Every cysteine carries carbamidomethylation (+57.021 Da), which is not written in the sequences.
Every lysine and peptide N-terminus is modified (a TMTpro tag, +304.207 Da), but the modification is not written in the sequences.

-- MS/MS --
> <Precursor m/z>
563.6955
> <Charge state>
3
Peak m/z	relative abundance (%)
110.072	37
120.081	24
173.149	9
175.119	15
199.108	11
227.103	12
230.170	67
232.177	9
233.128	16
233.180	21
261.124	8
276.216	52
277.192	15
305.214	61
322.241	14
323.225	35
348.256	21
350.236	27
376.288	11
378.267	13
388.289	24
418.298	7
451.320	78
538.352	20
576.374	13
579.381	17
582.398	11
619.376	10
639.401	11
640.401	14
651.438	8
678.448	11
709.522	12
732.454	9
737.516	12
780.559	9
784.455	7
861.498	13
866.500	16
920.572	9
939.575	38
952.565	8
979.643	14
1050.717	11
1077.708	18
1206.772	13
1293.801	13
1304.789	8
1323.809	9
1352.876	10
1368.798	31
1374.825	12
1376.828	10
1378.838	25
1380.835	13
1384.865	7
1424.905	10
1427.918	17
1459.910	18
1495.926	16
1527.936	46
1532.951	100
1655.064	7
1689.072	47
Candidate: KSDVLSK
Confidence in the match: 90%
Not ruled out: none close
Mods: only the fixed ones
Mass error: -0.4 ppm
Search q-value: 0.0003
Taxon: Python bivittatus
Measured neutral mass: 1688.065 Da
Stretches of unproven order: S2-D3
What each peak is: 305.214: intact tag, 451.320: y1, 538.352: y2, 576.374: b5^2+, 651.438: y3, 709.522: a1, 737.516: b1, 939.575: b3, 952.565: y6, 1689.072: precursor

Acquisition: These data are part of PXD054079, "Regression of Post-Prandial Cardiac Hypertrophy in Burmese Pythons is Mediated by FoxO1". Species of origin: Python bivittatus. Sample details: material: heart ventricle tissue; mixed: pooled feeding timepoints (TMT multiplex). The sample was digested using trypsin. The measurements were made on Q Exactive HF-X. Charge deconvolution was applied to those fragments whose charge was readable.